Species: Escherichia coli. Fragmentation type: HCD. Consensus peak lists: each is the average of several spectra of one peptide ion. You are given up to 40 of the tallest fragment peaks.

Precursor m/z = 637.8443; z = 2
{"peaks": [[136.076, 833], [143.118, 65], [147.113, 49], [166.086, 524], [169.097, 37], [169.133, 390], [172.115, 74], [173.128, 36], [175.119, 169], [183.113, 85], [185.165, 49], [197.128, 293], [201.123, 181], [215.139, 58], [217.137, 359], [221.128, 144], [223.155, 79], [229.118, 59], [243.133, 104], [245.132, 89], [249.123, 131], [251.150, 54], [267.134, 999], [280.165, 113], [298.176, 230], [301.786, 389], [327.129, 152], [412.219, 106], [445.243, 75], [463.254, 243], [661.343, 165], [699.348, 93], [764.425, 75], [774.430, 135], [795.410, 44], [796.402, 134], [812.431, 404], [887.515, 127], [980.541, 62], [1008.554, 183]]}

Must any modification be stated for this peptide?
No, none to report.

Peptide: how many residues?
It has 11 residues.

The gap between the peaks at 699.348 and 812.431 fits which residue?
Observed difference: 113.083. Matching residue: leucine or isoleucine (L/I). Residue mass: 113.084.

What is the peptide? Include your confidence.
MLKPDNLPVTF
Assignment confidence: confident, 99%
Runners-up: none in contention

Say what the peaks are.
m/z 166.086: y1
m/z 169.133: int PV-CO
m/z 173.128: int VT-CO
m/z 183.113: int VT-H2O
m/z 197.128: int PV
m/z 201.123: int VT
m/z 217.137: a2
m/z 245.132: b2
m/z 249.123: y2-H2O
m/z 267.134: y2
m/z 280.165: int PVT-H2O
m/z 298.176: int PVT
m/z 327.129: int PDN
m/z 445.243: y4-H2O
m/z 463.254: y4
m/z 699.348: b6
m/z 795.410: b7-NH3
m/z 812.431: b7
m/z 1008.554: b9